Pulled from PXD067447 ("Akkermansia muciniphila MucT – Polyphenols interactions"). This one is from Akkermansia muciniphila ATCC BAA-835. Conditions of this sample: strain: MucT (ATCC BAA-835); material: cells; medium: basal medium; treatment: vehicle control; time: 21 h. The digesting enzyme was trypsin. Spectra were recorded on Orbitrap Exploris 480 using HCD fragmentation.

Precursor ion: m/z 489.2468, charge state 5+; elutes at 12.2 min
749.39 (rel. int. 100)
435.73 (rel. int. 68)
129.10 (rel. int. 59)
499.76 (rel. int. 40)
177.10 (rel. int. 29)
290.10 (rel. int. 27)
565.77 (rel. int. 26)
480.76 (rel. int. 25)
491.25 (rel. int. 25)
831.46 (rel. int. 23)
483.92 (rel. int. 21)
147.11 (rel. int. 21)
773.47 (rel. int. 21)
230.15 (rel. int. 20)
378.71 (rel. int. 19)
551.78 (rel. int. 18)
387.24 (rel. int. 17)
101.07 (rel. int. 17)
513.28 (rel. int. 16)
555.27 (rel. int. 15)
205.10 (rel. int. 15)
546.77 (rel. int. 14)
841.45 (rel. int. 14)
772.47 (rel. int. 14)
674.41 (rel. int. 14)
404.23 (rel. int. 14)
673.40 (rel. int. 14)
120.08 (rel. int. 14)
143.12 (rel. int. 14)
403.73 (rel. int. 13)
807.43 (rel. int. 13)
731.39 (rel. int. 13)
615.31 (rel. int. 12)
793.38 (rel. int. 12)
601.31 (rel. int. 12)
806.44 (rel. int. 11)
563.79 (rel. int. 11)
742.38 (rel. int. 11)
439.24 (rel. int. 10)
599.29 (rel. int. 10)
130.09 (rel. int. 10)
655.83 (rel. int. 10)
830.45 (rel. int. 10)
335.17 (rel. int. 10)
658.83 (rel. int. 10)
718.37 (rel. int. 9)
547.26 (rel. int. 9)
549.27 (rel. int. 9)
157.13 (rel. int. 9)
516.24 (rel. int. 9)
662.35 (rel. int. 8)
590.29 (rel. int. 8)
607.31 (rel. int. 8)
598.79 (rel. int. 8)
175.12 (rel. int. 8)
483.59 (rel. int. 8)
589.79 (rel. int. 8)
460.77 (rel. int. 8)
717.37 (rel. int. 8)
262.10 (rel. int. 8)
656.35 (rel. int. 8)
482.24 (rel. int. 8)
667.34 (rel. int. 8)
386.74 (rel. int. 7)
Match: CWVNKRDEVVSQQNSRPSGPR
Certainty: 0.99
Modified residues: none
Intensity explained: 32%
Bond coverage: 10 of 20
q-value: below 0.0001
Precursor neutral mass: 2441.198 Da
Stretches of unproven order: C1-W2, V3-E8, S15-R16, P17-P20
Assigned peaks:
435.73 → y8²⁺
499.76 → y9²⁺
290.10 → b2
565.77 → b9²⁺
491.25 → y9-NH3²⁺
378.71 → y7²⁺
101.07 → immonium Q
513.28 → y5
555.27 → y10-NH3²⁺
615.31 → b10²⁺
563.79 → y10²⁺
658.83 → b11²⁺
718.37 → y19³⁺
516.24 → b8²⁺
607.31 → y11²⁺
598.79 → y11-NH3²⁺
175.12 → y1
262.10 → a2
482.24 → b12³⁺